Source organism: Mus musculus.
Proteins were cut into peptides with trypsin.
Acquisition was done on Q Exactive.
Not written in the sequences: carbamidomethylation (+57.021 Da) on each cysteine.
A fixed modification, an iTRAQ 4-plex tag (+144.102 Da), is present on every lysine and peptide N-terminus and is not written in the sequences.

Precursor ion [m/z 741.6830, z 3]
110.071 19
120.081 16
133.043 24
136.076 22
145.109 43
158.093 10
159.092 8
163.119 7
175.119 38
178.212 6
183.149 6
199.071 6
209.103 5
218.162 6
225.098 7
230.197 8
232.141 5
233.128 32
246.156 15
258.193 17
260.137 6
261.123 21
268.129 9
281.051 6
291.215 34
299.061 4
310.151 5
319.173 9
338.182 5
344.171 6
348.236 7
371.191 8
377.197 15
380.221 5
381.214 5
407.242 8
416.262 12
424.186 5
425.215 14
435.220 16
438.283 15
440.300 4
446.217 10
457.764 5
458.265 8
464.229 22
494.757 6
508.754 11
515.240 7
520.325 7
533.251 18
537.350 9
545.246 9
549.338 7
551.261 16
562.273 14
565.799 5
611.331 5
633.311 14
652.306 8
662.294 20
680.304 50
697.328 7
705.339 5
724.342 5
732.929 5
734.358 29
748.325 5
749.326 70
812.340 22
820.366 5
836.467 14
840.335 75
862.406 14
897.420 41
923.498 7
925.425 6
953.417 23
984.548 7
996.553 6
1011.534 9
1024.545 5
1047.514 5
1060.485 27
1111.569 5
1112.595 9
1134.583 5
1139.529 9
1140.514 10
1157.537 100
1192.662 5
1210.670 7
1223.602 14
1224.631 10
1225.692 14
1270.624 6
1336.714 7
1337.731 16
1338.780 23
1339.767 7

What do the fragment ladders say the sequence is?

Converting the precursor at m/z 741.6830 (3+) to neutral mass gives 2222.027 Da.

With water plus a proton (19.018) as the starting point, the y ladder from the C-terminus reads:
y1 175.119: +156.101 = R
y2 338.182: +163.063 = Y
y3 425.215: +87.033 = S
y4 562.273: +137.058 = H
y5 633.311: +71.038 = A
y6 734.358: +101.047 = T
y7 897.420: +163.062 = Y
y8 1060.485: +163.065 = Y
y9 1157.537: +97.052 = P
y10 1270.624: +113.087 = L/I
MH+ minus the last y ion: 952.41 = an open gap

b ions in order from the N-terminus, measured from a proton (1.007):
b1 246.156: +245.149 = T with the terminal +144.10
b2 377.197: +131.041 = M
b3 464.229: +87.032 = S
b4 551.261: +87.032 = S
b5 680.304: +129.043 = E
b6 840.335: +160.031 = C(+57.02)
b7 953.417: +113.082 = L/I

For the matched peptide, TMSSECLLPYYTAHSYR, the calculated mass is 2222.026 Da. Telling L from I takes more than these masses.

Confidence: very strong
Fragment assignments: 175.119 [y1], 338.182 [y2], 425.215 [y3], 562.273 [y4], 633.311 [y5], 734.358 [y6], 897.420 [y7], 1060.485 [y8], 1157.537 [y9], 1270.624 [y10], 246.156 [b1], 377.197 [b2], 464.229 [b3], 551.261 [b4], 680.304 [b5], 840.335 [b6], 953.417 [b7], 158.093 [y1-NH3], 545.246 [y4-NH3], 1139.529 [y9-H2O], 1140.514 [y9-NH3], 446.217 [b3-H2O], 533.251 [b4-H2O], 662.294 [b5-H2O], 218.162 [a1], 652.306 [a5], 812.340 [a6], 925.425 [a7], 209.103 [internal AH], 225.098 [internal HS], 233.128 [internal PY-CO], 261.123 [internal PY], 310.151 [internal TAH], 424.186 [internal PYY], 110.071 [imm H], 133.043 [imm C(cam)], 136.076 [imm Y], 145.109 [tag ion]